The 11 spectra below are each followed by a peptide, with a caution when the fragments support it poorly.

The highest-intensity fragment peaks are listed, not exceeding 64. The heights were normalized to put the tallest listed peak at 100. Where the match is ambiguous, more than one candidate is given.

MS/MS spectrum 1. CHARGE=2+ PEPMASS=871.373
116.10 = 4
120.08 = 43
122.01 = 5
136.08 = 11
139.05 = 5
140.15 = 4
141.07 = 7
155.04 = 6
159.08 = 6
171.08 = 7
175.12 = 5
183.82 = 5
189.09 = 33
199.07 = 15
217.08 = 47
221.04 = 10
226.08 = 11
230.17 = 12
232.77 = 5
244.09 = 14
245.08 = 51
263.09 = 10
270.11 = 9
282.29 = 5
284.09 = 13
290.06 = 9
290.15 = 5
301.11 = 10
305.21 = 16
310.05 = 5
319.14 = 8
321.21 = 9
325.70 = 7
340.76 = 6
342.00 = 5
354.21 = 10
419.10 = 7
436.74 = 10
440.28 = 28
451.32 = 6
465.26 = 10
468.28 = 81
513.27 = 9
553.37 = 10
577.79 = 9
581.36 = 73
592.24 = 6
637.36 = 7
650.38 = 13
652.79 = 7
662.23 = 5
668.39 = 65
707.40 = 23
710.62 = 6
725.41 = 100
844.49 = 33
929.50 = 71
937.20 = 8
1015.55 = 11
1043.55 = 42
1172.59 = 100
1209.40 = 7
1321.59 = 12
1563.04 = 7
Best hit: [+304.2071]-YISGFGNEC[+45.9877]ASED
Certainty: high, 90%
Peak identities:
mz,ion
120.08,imm F
136.08,imm Y
141.07,internal AS-H2O
159.08,internal AS
189.09,internal SE-CO
199.07,internal SE-H2O
217.08,internal SE
221.04,internal C[+45.9877]A
226.08,internal NE-H2O
244.09,internal NE
245.08,y2-H2O
263.09,y2
301.11,internal GNE
305.21,whole tag
319.14,internal FGN
440.28,a1
468.28,b1
553.37,a2
581.36,b2
650.38,b3-H2O
668.39,b3
707.40,b4-H2O
725.41,b4
929.50,b6
1015.55,a7
1043.55,b7
1172.59,b8
1321.59,b9

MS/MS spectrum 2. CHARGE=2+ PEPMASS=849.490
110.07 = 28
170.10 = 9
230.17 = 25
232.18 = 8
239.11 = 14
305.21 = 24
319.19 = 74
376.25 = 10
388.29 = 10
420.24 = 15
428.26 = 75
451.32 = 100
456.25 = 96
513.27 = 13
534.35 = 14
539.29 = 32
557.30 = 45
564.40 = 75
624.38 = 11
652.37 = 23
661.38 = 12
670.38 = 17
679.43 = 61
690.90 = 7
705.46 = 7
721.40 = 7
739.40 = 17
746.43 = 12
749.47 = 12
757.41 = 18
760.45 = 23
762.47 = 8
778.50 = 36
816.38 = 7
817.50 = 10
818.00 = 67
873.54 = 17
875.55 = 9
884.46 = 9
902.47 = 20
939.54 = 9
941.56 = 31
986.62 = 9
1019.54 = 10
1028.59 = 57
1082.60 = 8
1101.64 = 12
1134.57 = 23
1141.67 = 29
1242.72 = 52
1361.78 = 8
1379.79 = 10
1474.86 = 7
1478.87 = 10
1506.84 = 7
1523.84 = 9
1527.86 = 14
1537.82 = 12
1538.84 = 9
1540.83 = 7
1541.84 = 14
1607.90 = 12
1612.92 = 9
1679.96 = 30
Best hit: [TMTpro]-EW[Trp->Kynurenin]PANLDLK[TMTpro]
Certainty: low, 45%
Peak identities:
mz,ion
305.21,whole tag
451.32,y1
564.40,y2
679.43,y3
1019.54,b6
1134.57,b7

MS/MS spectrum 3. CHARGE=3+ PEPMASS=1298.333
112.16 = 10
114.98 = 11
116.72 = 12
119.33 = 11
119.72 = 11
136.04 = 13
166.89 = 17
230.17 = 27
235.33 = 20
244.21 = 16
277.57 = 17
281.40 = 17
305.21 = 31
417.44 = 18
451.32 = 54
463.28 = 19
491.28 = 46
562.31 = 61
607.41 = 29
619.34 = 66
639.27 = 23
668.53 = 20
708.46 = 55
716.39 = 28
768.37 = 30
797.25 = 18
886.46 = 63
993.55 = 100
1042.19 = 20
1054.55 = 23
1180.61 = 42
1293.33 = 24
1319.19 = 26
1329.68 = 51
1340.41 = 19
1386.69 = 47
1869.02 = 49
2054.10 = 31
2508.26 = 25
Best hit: [TMTpro]-GEAGPP[Oxidation]GPAGFAGP[Oxidation]P[Oxidation]GADGQP[Oxidation]GAK[TMTpro]GEP[Oxidation]GDTGVK[TMTpro]
Certainty: low, 40%
Peak identities:
mz,ion
305.21,whole tag
451.32,y1
463.28,a2
491.28,b2
562.31,b3
607.41,y3
619.34,b4
708.46,y4
716.39,b5
886.46,b7
993.55,y7
1054.55,b9
1329.68,b12
1386.69,b13

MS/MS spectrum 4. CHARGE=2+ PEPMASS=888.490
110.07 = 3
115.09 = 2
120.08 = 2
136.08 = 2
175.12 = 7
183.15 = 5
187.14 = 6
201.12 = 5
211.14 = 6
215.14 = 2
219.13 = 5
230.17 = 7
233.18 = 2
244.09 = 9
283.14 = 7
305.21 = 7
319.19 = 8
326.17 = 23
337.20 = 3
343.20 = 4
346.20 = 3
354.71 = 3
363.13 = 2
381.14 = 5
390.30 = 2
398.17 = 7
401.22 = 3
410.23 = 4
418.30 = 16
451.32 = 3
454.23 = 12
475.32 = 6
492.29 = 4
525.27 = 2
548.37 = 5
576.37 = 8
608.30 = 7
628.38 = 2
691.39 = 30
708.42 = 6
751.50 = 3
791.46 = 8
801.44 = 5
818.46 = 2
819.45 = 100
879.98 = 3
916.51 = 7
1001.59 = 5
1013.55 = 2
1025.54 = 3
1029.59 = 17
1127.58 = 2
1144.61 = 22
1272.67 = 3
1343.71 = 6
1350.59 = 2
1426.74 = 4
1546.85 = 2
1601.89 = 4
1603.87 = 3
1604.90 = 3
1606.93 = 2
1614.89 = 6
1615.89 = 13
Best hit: [TMTpro]-LGTDQPLDQATISL
Certainty: very high, 99%
Peak identities:
mz,ion
183.15,internal PL-CO
187.14,internal TI-CO
201.12,y2-H2O
211.14,internal PL
215.14,internal TI
219.13,y2
244.09,internal DQ
305.21,whole tag
326.17,internal PLD
390.30,a1
418.30,b1
454.23,internal DQPL
475.32,b2
525.27,internal PLDQA
548.37,a3
576.37,b3
691.39,b4
791.46,a5
801.44,b5-H2O
819.45,b5
879.98,prec-NH3²⁺
916.51,b6
1001.59,a7
1029.59,b7
1144.61,b8
1272.67,b9
1343.71,b10
1426.74,b11-H2O

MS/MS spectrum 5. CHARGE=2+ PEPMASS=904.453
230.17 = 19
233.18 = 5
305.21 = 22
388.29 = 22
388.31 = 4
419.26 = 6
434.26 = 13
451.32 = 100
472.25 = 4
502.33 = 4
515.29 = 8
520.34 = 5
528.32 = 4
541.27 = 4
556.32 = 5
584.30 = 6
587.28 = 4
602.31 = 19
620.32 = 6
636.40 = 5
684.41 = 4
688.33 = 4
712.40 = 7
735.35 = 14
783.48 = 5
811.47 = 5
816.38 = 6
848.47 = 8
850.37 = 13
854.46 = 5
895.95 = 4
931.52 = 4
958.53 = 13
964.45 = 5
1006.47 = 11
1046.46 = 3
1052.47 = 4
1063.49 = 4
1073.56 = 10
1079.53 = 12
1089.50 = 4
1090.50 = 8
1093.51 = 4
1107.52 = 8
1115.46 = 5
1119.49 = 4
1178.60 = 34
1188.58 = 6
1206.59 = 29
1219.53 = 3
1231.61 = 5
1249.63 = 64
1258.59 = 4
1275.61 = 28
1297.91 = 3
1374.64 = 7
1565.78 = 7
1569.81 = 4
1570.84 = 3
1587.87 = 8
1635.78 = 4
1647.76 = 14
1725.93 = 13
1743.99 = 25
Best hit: [+304.2071]-EGEDDRTVC[+47.9847]K[+304.2071]
Certainty: low, 40%
Peak identities:
mz,ion
305.21,whole tag
434.26,b1
451.32,y1
472.25,internal DRTV
584.30,y2-H2O
602.31,y2
620.32,b3
735.35,b4
850.37,b5
895.95,prec-NH3²⁺
958.53,y5
1006.47,b6
1073.56,y6
1079.53,a7
1089.50,b7-H2O
1090.50,b7-NH3
1107.52,b7
1178.60,a8
1188.58,y7
1206.59,b8
1374.64,y9

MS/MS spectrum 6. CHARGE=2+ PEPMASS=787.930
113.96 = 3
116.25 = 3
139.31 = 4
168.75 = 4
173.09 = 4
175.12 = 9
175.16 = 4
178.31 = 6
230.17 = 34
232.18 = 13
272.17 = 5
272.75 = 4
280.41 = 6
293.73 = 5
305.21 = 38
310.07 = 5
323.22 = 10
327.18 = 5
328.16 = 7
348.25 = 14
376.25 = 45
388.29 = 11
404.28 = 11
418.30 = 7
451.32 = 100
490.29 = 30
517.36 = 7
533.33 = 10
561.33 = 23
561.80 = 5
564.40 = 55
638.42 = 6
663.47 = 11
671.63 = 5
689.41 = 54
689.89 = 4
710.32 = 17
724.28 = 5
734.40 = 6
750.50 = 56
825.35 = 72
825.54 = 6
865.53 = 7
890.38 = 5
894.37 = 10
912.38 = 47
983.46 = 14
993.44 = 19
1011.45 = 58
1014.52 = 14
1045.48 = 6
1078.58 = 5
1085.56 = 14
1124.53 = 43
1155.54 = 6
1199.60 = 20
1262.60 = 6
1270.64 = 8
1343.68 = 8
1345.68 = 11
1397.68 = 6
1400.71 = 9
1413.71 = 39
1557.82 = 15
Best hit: [+304.2071]-ANAC[+45.9877]N[+0.9840]SVIK[+304.2071]
Certainty: high, 90%
Peak identities:
mz,ion
305.21,whole tag
348.25,a1
376.25,b1
451.32,y1
490.29,b2
533.33,a3
561.33,b3
564.40,y2
663.47,y3
710.32,b4
750.50,y4
825.35,b5
865.53,y5
894.37,b6-H2O
912.38,b6
983.46,a7
993.44,b7-H2O
1011.45,b7
1014.52,y6
1085.56,y7
1124.53,b8
1199.60,y8

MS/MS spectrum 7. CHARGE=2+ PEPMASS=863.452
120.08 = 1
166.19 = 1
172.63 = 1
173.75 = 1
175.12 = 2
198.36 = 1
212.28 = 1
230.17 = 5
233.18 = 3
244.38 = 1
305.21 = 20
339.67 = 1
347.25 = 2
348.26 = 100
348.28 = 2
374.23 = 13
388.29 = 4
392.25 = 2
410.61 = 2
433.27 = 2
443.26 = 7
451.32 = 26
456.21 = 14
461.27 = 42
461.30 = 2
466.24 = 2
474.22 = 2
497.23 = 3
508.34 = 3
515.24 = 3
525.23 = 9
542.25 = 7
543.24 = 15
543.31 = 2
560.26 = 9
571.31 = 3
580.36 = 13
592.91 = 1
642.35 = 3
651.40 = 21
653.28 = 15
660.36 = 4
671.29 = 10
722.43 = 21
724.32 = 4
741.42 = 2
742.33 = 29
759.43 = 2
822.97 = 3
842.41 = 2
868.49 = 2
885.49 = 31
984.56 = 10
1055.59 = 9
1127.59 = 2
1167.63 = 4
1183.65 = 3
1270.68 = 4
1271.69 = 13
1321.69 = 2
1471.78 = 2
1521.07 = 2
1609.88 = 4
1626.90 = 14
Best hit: [+304.2071]-C[+47.9847]SQAVYAAEK[+304.2071]
Certainty: low, 40%
Peak identities:
mz,ion
305.21,whole tag
443.26,y5²⁺
451.32,y1
456.21,b1
515.24,a2
525.23,b2-H2O
543.24,b2
580.36,y2
651.40,y3
653.28,b3-H2O
671.29,b3
722.43,y4
724.32,b4-H2O
742.33,b4
885.49,y5
984.56,y6
1055.59,y7
1183.65,y8
1270.68,y9

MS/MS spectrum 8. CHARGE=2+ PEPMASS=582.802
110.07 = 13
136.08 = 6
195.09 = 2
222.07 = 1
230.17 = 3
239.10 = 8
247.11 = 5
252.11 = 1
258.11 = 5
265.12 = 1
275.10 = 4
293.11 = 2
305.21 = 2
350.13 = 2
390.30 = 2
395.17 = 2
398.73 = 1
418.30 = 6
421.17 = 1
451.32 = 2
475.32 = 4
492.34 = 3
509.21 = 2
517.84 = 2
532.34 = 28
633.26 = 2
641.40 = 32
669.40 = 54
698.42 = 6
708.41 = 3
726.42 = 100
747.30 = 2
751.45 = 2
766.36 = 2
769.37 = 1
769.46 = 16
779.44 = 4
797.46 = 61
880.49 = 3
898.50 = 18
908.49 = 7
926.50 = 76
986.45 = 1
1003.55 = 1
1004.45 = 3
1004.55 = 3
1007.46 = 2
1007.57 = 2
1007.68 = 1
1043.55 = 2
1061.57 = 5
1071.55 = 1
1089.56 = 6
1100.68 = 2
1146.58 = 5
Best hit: [TMTpro]-IGGHGAEYG
Certainty: very high, 99%
Peak identities:
mz,ion
110.07,imm H
136.08,imm Y
195.09,internal GH
239.10,y2
252.11,internal GGH
258.11,internal GAE
265.12,internal EY-CO
275.10,internal EY-H2O
293.11,internal EY
305.21,whole tag
350.13,y3-H2O
390.30,a1
395.17,internal HGAE
418.30,b1
421.17,y4-H2O
475.32,b2
532.34,b3
633.26,y6
641.40,a4
669.40,b4
698.42,a5
708.41,b5-H2O
726.42,b5
747.30,y8
769.46,a6
779.44,b6-H2O
797.46,b6
898.50,a7
908.49,b7-H2O
926.50,b7
1061.57,a8
1071.55,b8-H2O
1089.56,b8

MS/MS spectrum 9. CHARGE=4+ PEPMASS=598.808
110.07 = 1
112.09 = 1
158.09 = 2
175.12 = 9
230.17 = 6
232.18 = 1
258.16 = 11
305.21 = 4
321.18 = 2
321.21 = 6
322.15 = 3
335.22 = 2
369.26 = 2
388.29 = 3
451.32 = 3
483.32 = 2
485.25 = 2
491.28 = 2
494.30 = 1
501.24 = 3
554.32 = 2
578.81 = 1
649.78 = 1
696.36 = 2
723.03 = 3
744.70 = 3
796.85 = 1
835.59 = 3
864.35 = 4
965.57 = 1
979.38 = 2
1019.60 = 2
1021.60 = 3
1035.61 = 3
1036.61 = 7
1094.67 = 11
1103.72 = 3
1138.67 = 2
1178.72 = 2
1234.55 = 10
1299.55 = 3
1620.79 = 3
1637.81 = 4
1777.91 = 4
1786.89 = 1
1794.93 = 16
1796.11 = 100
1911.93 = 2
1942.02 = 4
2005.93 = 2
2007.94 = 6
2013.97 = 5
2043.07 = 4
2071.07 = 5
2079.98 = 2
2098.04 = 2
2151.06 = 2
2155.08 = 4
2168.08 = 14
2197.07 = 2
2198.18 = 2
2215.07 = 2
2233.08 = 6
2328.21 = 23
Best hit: [TMTpro]-K[TMTpro]VEEVRDAM[Dioxidation]ENEM[Oxidation]R
Certainty: very low, 35%
Peak identities:
mz,ion
112.09,imm R-NH3
158.09,y1-NH3
175.12,y1
258.16,y2-CH4SO
305.21,whole tag
322.15,y2
369.26,b1²⁺
483.32,b3²⁺
501.24,y4-CH4SO
649.78,y10²⁺
864.35,y7-CH4SO
979.38,y8-CH4SO
1094.67,b4
1234.55,y10-CH4SO
1942.02,b11
2043.07,a12
2071.07,b12

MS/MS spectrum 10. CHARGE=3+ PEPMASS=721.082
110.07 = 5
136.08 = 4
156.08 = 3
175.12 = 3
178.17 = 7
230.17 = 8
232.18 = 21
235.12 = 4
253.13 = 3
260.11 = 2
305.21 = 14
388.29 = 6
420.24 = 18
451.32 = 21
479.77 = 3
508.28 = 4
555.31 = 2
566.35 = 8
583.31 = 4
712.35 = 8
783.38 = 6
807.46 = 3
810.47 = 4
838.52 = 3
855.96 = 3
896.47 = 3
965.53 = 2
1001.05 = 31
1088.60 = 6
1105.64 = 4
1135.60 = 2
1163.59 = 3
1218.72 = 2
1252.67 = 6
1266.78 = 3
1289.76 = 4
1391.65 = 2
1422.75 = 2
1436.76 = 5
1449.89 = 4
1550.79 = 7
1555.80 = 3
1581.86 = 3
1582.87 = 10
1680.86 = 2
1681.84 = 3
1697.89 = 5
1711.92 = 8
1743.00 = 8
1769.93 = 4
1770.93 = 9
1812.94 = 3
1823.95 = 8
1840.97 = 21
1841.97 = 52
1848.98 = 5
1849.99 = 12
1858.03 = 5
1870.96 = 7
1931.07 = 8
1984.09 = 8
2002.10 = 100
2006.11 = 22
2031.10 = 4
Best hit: [TMTpro]-DYEALN[Ammonia-loss]GLK[TMTpro]DK[TMTpro]
Certainty: low, 40%
Peak identities:
mz,ion
136.08,imm Y
305.21,whole tag
420.24,b1
451.32,y1
555.31,a2
566.35,y2
583.31,b2
712.35,b3
783.38,b4
855.96,b10²⁺
896.47,b5
1135.60,a8
1163.59,b8
1449.89,y8

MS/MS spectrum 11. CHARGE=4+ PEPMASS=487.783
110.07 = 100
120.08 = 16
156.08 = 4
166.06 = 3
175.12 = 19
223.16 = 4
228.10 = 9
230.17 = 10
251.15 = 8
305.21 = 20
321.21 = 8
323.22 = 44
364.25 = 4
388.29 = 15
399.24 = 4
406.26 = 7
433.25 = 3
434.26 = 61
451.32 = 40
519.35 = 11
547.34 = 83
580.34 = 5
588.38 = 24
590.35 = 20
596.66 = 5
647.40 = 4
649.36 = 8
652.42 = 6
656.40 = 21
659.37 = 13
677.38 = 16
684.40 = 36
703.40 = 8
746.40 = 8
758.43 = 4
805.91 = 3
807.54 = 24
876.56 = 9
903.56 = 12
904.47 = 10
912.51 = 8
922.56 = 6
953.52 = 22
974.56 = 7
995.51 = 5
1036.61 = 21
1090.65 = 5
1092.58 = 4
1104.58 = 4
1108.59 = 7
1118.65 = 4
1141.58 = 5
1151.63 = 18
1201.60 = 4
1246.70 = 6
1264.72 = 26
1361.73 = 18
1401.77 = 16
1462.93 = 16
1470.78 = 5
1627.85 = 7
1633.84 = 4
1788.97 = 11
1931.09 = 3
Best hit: [TMTpro]-ELHLDNN[Deamidated]K[TMTpro]LSR
Certainty: high, 95%
Peak identities:
mz,ion
110.07,imm H
175.12,y1
223.16,internal LH-CO
251.15,internal LH
305.21,whole tag
399.24,b4²⁺
406.26,a1
434.26,b1
519.35,a2
547.34,b2
656.40,a3
684.40,b3
807.54,y4
912.51,b5
922.56,y5
974.56,prec²⁺
1036.61,y6
1141.58,b7
1151.63,y7
1246.70,y8-H2O
1264.72,y8
1401.77,y9

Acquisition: The analysed material came from Mus musculus. Proteins were proteolysed with trypsin. The peptides were measured on Orbitrap Fusion Lumos.